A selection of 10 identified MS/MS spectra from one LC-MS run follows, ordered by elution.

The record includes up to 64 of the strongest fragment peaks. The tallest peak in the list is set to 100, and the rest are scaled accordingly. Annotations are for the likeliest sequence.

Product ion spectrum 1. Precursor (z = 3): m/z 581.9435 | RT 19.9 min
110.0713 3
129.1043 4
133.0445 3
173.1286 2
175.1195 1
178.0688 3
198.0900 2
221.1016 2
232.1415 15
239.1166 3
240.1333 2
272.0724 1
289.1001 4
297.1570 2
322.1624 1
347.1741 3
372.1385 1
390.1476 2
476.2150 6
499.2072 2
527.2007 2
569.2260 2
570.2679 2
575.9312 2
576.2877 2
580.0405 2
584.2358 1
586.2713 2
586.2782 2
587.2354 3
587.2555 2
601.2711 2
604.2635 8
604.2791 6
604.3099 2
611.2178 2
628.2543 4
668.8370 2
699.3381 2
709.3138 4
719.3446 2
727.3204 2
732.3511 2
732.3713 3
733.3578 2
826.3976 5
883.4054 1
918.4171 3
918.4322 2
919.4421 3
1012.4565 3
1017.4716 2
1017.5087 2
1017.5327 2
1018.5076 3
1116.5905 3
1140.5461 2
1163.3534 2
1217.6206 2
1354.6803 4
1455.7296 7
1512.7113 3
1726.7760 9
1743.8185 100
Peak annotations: {"175.1195": "y1", "232.1415": "y2", "347.1741": "y3", "476.2150": "y4", "604.2635": "y5", "732.3713": "y6", "918.4322": "y8", "1017.5087": "y9", "1116.5905": "y10", "1217.6206": "y11", "1354.6803": "y12", "1455.7296": "y13", "289.1001": "b2", "390.1476": "b3", "527.2007": "b4", "628.2543": "b5", "727.3204": "b6", "826.3976": "b7", "883.4054": "b8", "1012.4565": "b9", "1140.5461": "b10", "699.3381": "b12(2+)", "1512.7113": "b13", "586.2713": "y5-H2O", "587.2354": "y5-NH3", "668.8370": "y12-H2O(2+)", "272.0724": "b2-NH3", "372.1385": "b3-H2O", "611.2178": "b5-NH3", "709.3138": "b6-H2O", "133.0445": "a1", "575.9312": "parent-H2O(3+)", "1743.8185": "parent", "110.0713": "imm(H)", "1018.5076": "y9 isotope"}
Peptide: C(+57.02)QTHTVVGEKQEDGR (very high)
Bonds covered: 13 of 14

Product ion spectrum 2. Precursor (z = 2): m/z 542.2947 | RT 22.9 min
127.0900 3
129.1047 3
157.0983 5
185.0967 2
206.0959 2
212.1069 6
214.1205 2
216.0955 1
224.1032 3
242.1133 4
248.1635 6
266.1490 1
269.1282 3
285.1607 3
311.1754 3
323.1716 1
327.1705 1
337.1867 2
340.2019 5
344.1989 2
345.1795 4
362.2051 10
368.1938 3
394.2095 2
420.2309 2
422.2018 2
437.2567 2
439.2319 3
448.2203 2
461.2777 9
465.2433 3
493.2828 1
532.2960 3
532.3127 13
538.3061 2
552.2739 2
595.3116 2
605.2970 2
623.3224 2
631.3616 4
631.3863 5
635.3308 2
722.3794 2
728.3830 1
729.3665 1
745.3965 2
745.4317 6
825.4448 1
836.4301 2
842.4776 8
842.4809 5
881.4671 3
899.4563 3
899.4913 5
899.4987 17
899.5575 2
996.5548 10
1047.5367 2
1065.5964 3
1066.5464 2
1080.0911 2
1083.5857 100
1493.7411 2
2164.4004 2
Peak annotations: {"248.1635": "y2", "362.2051": "y3", "461.2777": "y4", "532.3127": "y5", "631.3863": "y6", "745.4317": "y7", "842.4776": "y8", "899.4913": "y9", "996.5548": "y10", "185.0967": "b2", "242.1133": "b3", "552.2739": "b6", "623.3224": "b7", "722.3794": "b8", "836.4301": "b9", "129.1047": "y1-H2O", "344.1989": "y3-H2O", "345.1795": "y3-NH3", "728.3830": "y7-NH3", "825.4448": "y8-NH3", "881.4671": "y9-H2O", "224.1032": "b3-H2O", "605.2970": "b7-H2O", "157.0983": "a2", "214.1205": "a3", "1083.5857": "parent", "269.1282": "GPN internal", "311.1754": "PNV internal", "368.1938": "GPNV internal"}
Peptide: SPGPNVAVNTK (very high)
Bonds covered: 9 of 10

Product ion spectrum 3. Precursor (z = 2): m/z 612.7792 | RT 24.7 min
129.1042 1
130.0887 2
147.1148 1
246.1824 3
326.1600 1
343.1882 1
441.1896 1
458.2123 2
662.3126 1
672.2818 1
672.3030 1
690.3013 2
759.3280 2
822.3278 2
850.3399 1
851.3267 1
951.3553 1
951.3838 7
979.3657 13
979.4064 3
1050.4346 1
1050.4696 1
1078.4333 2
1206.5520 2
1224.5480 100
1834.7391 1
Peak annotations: {"147.1148": "y1", "246.1824": "y2", "343.1882": "b2", "458.2123": "b3", "690.3013": "b5", "850.3399": "b6", "979.3657": "b7", "1078.4333": "b8", "130.0887": "y1-NH3", "326.1600": "b2-NH3", "441.1896": "b3-NH3", "672.2818": "b5-H2O", "951.3838": "a7", "1224.5480": "parent"}
Peptide: WRDMTC(+57.02)EVK (very high)
Bonds covered: 6 of 8

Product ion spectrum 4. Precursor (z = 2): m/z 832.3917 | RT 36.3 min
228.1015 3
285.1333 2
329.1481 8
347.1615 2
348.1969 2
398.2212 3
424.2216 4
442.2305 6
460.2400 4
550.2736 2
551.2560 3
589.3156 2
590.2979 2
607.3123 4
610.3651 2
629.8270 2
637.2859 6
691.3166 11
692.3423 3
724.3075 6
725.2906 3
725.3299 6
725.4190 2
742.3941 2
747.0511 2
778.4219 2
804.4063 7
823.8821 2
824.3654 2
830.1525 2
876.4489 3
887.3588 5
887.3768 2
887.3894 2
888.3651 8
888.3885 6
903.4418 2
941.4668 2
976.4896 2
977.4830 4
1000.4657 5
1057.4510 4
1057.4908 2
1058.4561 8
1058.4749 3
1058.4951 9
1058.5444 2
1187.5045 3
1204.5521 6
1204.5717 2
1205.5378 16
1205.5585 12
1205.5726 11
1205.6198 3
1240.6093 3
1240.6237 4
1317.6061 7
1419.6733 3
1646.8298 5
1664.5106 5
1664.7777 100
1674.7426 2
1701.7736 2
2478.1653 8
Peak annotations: {"637.2859": "y6", "724.3075": "y7", "887.3768": "y8", "1000.4657": "y9", "1057.4908": "y10", "1204.5521": "y11", "1317.6061": "y12", "347.1615": "b4", "460.2400": "b5", "607.3123": "b6", "1187.5045": "y11-NH3", "228.1015": "b3-H2O", "329.1481": "b4-H2O", "442.2305": "b5-H2O", "823.8821": "parent-NH3(2+)"}
Peptide: SSATIFGLYSSSDNSK (high)
Bonds covered: 7 of 15

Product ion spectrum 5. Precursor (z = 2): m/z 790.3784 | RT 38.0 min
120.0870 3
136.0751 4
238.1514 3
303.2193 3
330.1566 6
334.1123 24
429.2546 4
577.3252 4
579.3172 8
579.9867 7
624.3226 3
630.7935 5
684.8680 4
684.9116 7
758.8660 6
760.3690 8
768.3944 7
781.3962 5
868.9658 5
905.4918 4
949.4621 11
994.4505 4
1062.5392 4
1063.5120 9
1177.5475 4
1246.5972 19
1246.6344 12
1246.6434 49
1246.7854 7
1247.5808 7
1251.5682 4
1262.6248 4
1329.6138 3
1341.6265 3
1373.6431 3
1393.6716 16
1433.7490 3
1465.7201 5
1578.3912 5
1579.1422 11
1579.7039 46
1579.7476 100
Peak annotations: {"949.4621": "y8", "1062.5392": "y9", "1246.6344": "y11", "1393.6716": "y12", "334.1123": "b3"}
Peptide: DAM(+15.99)PSLQDLDTMVK (high)
Bonds covered: 4 of 13

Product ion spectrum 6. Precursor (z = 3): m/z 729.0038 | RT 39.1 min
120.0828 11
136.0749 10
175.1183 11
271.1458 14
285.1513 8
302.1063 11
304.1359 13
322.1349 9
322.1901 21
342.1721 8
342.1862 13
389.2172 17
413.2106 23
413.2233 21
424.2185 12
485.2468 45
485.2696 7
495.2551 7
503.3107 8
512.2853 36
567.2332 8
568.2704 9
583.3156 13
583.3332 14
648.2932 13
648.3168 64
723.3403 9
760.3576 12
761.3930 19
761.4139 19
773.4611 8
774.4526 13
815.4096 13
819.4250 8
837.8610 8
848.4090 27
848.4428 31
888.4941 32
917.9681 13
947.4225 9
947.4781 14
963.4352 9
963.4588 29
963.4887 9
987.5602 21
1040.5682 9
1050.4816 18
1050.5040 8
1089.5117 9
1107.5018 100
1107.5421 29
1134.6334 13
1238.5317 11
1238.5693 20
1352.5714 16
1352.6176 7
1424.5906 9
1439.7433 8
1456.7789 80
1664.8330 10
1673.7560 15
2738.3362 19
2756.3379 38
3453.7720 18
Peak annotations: {"175.1183": "y1", "322.1901": "y2", "485.2468": "y3", "648.3168": "y4", "761.3930": "y5", "848.4428": "y6", "963.4588": "y7", "1050.4816": "y8", "1107.5018": "y9", "1238.5693": "y10", "1352.5714": "y11", "1673.7560": "y14", "342.1721": "b4", "413.2106": "b5", "512.2853": "b6", "583.3156": "b7", "1424.5906": "b15", "1089.5117": "y9-H2O", "495.2551": "b6-NH3", "815.4096": "b9-H2O", "723.3403": "parent-NH3(3+)", "322.1349": "ASY internal", "120.0828": "imm(F)", "136.0749": "imm(Y)"}
Peptide: AAQAAVASYNMGSDSLYYFR (very high)
Bonds covered: 15 of 19

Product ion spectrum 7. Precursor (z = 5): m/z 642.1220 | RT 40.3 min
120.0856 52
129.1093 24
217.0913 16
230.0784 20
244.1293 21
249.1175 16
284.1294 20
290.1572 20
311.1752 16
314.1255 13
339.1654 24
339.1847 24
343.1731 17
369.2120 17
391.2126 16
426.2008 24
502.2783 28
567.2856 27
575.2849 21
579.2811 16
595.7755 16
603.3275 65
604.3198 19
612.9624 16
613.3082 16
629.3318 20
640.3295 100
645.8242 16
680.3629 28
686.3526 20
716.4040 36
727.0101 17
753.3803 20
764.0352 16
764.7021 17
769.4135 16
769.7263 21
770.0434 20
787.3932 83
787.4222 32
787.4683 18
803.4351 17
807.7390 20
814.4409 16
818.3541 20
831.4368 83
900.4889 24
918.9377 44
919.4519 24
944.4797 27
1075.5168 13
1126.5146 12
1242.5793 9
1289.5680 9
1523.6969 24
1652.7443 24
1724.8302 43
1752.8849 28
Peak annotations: {"1075.5168": "y10", "595.7755": "y11(2+)", "1523.6969": "y14", "1652.7443": "y15", "918.9377": "y17(2+)", "612.9624": "y17(3+)", "727.0101": "y20(3+)", "244.1293": "b2", "640.3295": "b6", "787.3932": "b7", "900.4889": "b8", "818.3541": "y15-NH3(2+)"}
Peptide: KDPEGLFLQDNIIAEFSVDEKGHM(+15.99)SATAK (high)
Bonds covered: 10 of 28

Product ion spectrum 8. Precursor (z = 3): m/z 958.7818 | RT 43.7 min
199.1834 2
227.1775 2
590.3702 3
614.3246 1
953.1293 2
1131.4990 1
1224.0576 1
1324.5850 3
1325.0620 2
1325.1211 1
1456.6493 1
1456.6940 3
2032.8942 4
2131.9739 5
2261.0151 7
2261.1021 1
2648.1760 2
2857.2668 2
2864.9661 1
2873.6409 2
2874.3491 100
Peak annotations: {"590.3702": "y5", "1456.6940": "y13", "2032.8942": "y18", "2131.9739": "y19", "2261.0151": "y20", "1224.0576": "y21(2+)", "2648.1760": "y23", "1324.5850": "y23(2+)", "227.1775": "b2", "614.3246": "b5", "199.1834": "a2", "2874.3491": "parent"}
Peptide: LLSNWEVC(+57.02)ADMVGTFTDTEDPAKFK (high)
Bonds covered: 7 of 24

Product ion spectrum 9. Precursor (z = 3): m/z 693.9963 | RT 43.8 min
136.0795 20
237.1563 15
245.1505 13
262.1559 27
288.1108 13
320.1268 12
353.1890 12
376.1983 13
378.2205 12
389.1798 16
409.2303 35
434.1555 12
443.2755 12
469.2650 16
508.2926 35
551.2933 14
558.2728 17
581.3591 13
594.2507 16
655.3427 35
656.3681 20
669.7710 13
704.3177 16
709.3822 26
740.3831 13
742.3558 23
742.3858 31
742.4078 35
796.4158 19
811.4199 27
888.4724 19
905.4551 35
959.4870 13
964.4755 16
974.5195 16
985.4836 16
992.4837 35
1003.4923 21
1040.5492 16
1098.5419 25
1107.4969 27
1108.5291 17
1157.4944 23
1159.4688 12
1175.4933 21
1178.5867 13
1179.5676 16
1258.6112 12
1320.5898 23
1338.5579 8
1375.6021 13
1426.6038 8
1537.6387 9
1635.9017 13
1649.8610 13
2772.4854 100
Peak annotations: {"262.1559": "y2", "508.2926": "y4", "905.4551": "y7", "992.4837": "y8", "1107.4969": "y9", "742.3858": "b7", "1175.4933": "b11", "1338.5579": "b12", "1320.5898": "y11-H2O", "1157.4944": "b11-H2O"}
Peptide: LQNLDGTC(+57.02)ADSYSFVFSR (high)
Bonds covered: 7 of 17

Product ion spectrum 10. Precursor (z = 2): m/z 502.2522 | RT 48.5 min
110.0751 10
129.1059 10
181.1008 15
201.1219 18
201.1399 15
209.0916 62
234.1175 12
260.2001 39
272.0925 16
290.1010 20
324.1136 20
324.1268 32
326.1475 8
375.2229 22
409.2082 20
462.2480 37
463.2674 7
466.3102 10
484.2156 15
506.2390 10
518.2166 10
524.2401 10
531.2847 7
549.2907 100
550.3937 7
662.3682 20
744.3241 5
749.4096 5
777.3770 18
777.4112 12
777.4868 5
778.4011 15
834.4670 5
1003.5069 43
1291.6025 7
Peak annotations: {"260.2001": "y2", "375.2229": "y3", "462.2480": "y4", "549.2907": "y5", "662.3682": "y6", "777.4112": "y7", "531.2847": "y5-H2O", "209.0916": "b2-H2O", "324.1136": "b3-H2O", "524.2401": "b5-H2O", "201.1219": "LS internal", "290.1010": "SSD internal"}
Peptide: EPDLSSDIK (very high)
Bonds covered: 6 of 8

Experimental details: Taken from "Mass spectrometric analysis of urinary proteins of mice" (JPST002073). Material from Mus musculus was analysed. The study identifies urinary proteins that rise when proximal tubular endocytic uptake via megalin is lost. Urine from conditional megalin knockout mice was compared with control mice, and urine from cilastatin-treated C57BL/6J mice with vehicle-treated mice, with four mice per group and two injections per sample. Sample details: material: urine. The protease here was trypsin. The instrument used was TripleTOF 5600.